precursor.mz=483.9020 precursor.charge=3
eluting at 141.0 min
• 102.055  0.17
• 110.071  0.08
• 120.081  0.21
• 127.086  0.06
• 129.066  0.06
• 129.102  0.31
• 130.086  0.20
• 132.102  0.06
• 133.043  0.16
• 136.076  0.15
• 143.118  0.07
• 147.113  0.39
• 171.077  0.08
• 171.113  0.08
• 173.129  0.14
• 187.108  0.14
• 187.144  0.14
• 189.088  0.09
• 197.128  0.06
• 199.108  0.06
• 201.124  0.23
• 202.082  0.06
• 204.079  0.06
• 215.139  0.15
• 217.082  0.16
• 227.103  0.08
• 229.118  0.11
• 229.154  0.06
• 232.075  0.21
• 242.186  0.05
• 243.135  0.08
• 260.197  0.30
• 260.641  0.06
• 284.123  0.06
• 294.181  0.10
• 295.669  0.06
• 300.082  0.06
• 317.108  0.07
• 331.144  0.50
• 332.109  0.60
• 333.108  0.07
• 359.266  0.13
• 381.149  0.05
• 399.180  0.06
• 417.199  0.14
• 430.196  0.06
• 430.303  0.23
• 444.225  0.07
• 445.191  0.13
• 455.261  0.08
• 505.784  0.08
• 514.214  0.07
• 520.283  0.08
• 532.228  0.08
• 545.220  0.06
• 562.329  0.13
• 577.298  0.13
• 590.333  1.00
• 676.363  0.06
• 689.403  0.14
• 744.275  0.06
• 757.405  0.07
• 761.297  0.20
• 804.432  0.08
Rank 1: TDDLSNDVC(cam)AVLK (high, 99%)
PTMs: carbamidomethylation on C9
Precursor mass error: +1.7 ppm
Intensity explained: 69%
Bonds covered: 11 of 12
From protein: Serine/threonine-protein kinase N2 (PKN2, Q16513)
Location: 386-398
Protein's organism: Homo sapiens
Stretches of unproven order: T1-D2
Fragment annotation:
• 102.055  0.17 (n/a)
• 110.071  0.08 (n/a)
• 120.081  0.21 (n/a)
• 127.086  0.06 (n/a)
• 129.066  0.06 (n/a)
• 129.102  0.31 (y_1-H2O+)
• 130.086  0.20 (y_1-NH3+)
• 132.102  0.06 (n/a)
• 133.043  0.16 (imm. C(cam))
• 136.076  0.15 (n/a)
• 143.118  0.07 (AV-CO internal)
• 147.113  0.39 (y_1+)
• 171.077  0.08 (n/a)
• 171.113  0.08 (AV internal)
• 173.129  0.14 (LS-CO internal)
• 187.108  0.14 (n/a)
• 187.144  0.14 (n/a)
• 189.088  0.09 (a_2+)
• 197.128  0.06 (n/a)
• 199.108  0.06 (n/a)
• 201.124  0.23 (LS internal)
• 202.082  0.06 (SN internal)
• 204.079  0.06 (C(cam)A-CO internal)
• 215.139  0.15 (n/a)
• 217.082  0.16 (b_2+)
• 227.103  0.08 (n/a)
• 229.118  0.11 (DL internal)
• 229.154  0.06 (n/a)
• 232.075  0.21 (C(cam)A internal)
• 242.186  0.05 (y_2-H2O+)
• 243.135  0.08 (n/a)
• 260.197  0.30 (y_2+)
• 260.641  0.06 (n/a)
• 284.123  0.06 (n/a)
• 294.181  0.10 (n/a)
• 295.669  0.06 (y_5++)
• 300.082  0.06 (n/a)
• 317.108  0.07 (SND internal)
• 331.144  0.50 (VC(cam)A internal)
• 332.109  0.60 (b_3+)
• 333.108  0.07 (n/a)
• 359.266  0.13 (y_3+)
• 381.149  0.05 (n/a)
• 399.180  0.06 (n/a)
• 417.199  0.14 (a_4+)
• 430.196  0.06 (DLSN internal)
• 430.303  0.23 (y_4+)
• 444.225  0.07 (C(cam)AVL internal)
• 445.191  0.13 (b_4+)
• 455.261  0.08 (n/a)
• 505.784  0.08 (n/a)
• 514.214  0.07 (b_5-H2O+)
• 520.283  0.08 (n/a)
• 532.228  0.08 (b_5+)
• 545.220  0.06 (n/a)
• 562.329  0.13 (n/a)
• 577.298  0.13 (n/a)
• 590.333  1.00 (y_5+)
• 676.363  0.06 (n/a)
• 689.403  0.14 (y_6+)
• 744.275  0.06 (b_7-NH3+)
• 757.405  0.07 (n/a)
• 761.297  0.20 (b_7+)
• 804.432  0.08 (y_7+)

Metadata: The sample was sourced from Homo sapiens. The sample: material: colorectal tissue, microdissected cells (FFPE); clinical group: cancer. The digestion used trypsin. How were the ions fragmented? By HCD.